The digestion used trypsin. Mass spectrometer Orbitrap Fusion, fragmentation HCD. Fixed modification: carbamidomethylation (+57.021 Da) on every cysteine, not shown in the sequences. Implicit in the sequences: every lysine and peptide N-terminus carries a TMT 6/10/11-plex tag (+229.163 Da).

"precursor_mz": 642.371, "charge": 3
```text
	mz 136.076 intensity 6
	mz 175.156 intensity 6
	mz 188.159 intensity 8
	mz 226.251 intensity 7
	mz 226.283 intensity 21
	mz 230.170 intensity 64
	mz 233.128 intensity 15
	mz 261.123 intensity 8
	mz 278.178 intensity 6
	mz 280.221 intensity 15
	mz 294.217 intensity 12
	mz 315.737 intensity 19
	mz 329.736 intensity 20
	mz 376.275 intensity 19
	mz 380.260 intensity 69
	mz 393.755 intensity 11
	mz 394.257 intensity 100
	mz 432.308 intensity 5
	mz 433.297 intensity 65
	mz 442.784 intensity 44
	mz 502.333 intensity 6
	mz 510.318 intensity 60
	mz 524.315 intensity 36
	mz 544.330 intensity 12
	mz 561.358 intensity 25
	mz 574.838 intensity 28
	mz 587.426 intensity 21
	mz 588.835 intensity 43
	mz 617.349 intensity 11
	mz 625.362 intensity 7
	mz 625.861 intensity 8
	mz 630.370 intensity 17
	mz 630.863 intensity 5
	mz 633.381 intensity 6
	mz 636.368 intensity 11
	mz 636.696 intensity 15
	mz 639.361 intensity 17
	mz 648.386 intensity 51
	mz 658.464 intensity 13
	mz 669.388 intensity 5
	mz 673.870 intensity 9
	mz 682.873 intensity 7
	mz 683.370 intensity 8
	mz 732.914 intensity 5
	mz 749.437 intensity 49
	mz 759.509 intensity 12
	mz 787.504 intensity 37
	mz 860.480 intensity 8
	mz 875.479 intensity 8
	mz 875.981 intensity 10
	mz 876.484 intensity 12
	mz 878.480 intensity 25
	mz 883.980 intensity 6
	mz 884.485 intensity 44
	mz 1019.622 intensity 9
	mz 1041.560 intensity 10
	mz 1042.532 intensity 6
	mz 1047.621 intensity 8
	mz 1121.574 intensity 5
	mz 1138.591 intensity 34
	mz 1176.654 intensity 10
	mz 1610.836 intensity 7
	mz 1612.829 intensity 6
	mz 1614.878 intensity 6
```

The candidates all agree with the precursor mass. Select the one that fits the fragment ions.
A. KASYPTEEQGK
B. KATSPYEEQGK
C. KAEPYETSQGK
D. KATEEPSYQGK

C, KAEPYETSQGK.

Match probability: 99%
Ions assigned: 394.257 [b3++], 433.297 [y2], 230.170 [intact tag], 648.386 [y4], 749.437 [y5], 442.784 [b4++], 588.835 [b6++], 787.504 [b3], 524.315 [b5++], 1138.591 [y8], 561.358 [y3], 878.480 [y6], 587.426 [b1], 329.736 [b2++], 376.275 [y1], 630.370 [y4-H2O], 639.361 [b7++], 636.696 [parent-NH3+++], 233.128 [internal PY-CO], 658.464 [b2], 759.509 [a3], 294.217 [b1++], 544.330 [y3-NH3], 636.368 [parent-H2O+++], 1176.654 [b6], 673.870 [b8-H2O++], 1019.622 [a5], 261.123 [internal PY], 1047.621 [b5], 683.370 [b8++ isotope], 682.873 [b8++], 136.076 [immonium Y], 1121.574 [y8-NH3]